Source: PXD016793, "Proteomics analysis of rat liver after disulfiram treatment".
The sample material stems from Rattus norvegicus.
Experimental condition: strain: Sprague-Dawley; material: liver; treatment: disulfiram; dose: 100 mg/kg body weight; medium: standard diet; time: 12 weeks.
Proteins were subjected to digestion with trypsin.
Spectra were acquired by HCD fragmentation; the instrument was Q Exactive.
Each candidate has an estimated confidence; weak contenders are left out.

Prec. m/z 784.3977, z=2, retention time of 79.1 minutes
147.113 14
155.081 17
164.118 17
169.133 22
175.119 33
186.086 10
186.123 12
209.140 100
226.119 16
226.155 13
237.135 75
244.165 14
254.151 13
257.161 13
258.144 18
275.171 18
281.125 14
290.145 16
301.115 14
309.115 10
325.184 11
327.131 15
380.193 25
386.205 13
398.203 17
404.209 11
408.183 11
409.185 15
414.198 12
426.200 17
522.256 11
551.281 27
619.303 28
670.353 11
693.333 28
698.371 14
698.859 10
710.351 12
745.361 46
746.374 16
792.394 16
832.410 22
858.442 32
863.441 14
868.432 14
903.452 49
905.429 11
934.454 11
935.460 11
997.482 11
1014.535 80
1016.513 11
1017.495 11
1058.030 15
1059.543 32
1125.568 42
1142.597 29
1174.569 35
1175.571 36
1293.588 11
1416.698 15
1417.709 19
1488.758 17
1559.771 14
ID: GDGPVQGVIH[+57.0215]FEQK
Confidence: 90%
Other contenders: -
Mods: carbamidomethylation on H10
Bond coverage: 10 of 13
Interpreted peaks: 147.113 [y1], 254.151 [internal-GPV], 257.161 [y2-H2O], 258.144 [y2-NH3], 275.171 [y2], 309.115 [b4-H2O], 325.184 [internal-PVQ], 327.131 [b4], 386.205 [y3-H2O], 398.203 [a5], 404.209 [y3], 408.183 [b5-H2O], 426.200 [b5], 551.281 [y4], 693.333 [b8-NH3], 698.371 [y12²⁺], 710.351 [b8], 745.361 [y5], 858.442 [y6], 1014.535 [y8], 1017.495 [b10], 1125.568 [y9-NH3], 1142.597 [y9]